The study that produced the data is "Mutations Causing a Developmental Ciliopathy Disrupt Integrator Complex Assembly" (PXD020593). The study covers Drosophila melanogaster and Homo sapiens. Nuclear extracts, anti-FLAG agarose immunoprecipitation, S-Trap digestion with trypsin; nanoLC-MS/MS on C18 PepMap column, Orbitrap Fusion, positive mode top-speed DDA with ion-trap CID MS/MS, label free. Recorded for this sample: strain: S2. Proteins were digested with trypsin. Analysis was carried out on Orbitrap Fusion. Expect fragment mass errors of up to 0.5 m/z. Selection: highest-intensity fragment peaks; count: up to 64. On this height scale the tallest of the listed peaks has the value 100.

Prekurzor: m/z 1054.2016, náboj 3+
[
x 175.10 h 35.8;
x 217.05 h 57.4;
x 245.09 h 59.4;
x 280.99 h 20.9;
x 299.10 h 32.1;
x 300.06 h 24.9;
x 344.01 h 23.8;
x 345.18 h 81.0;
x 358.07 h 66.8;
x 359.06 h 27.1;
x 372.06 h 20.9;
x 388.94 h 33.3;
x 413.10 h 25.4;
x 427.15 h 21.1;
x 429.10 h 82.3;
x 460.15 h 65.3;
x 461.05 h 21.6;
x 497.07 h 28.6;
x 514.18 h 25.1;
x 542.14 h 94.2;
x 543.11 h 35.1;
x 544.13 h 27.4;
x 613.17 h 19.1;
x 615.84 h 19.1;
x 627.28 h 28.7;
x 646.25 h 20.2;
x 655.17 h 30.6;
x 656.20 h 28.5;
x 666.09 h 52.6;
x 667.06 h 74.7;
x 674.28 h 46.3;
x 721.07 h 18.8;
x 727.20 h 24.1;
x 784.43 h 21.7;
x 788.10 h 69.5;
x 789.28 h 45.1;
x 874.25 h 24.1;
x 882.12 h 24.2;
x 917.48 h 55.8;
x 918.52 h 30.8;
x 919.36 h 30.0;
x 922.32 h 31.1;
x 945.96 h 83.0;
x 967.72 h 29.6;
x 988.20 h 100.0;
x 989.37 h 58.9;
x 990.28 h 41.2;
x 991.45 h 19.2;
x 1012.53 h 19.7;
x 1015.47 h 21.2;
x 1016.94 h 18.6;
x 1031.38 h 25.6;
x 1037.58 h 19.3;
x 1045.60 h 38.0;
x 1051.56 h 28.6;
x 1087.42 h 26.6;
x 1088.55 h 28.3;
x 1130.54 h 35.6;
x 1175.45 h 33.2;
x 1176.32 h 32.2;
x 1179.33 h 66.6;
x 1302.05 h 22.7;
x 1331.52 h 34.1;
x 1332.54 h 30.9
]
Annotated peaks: 175.10 (y1 +R) | 345.18 (y3 +GL) | 460.15 (y4 +D) | 674.28 (y6 +TL) | 788.10 (y7 +N) | 917.48 (y8 +E) | 988.20 (y9 +A) | 1087.42 (y10 +V) | 1331.52 (y12 +PF) | 945.96 (y18++) | 429.10 (b4) | 542.14 (b5 +I) | 655.17 (b6 +L) | 1037.58 (b19++) | 1012.53 (b9-H2O) | 514.18 (a5) | 461.05 (y4 isotope) | 543.11 (b5 isotope) | 789.28 (y7 isotope) | 918.52 (y8 isotope) | 989.37 (y9 isotope) | 1332.54 (y12 isotope)
First choice: ALDEILPFMLQGLSDADPFVAENTLDGLR, probability 99%
PTMs: none | Molecular formula: C141H222N34O46S | Monoisotopic mass: 3159.5798 Da | Precursor mass error: +1.0 ppm | Matched intensity: 45% | Bond coverage: 13 of 28 | Neutral mass: 3159.583 Da | Residues the ladder does not order: A1-E4, P7-Q11, G12-D17, P18-F19, T24-L25, G27-L28